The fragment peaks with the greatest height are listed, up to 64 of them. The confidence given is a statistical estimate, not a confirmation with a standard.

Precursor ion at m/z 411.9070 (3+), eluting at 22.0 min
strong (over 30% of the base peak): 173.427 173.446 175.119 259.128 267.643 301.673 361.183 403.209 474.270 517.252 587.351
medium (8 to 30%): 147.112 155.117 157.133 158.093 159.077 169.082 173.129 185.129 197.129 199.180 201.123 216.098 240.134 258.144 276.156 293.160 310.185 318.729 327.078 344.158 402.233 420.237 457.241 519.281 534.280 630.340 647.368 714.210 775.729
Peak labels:
175.119	y1
361.183	y3
474.270	y4
587.351	y5
155.117	b1
420.237	b3
534.280	b4
267.643	b4++
647.368	b5
158.093	y1-NH3
344.158	y3-NH3
457.241	y4-NH3
403.209	b3-NH3
517.252	b4-NH3
259.128	b4-NH3++
630.340	b5-NH3
First choice: [+26.0157]-KQHNLLIGER
Reliability: 0.90
Modified residues: an acetaldehyde adduct on the N-terminus
Calculated mass: 1232.6990 Da
Explained intensity: 54%
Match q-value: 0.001
Neutral mass: 1232.699 Da
Residues the ladder does not order: Q2-H3, G8-E9

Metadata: Biological source: Clostridioides difficile 630. The sample: strain: 630; material: cell lysate; extract: RNA-bait pull-down eluate (streptavidin beads). Enzymatic digestion was performed using trypsin. Acquisition details: instrument Orbitrap Fusion, fragmentation HCD.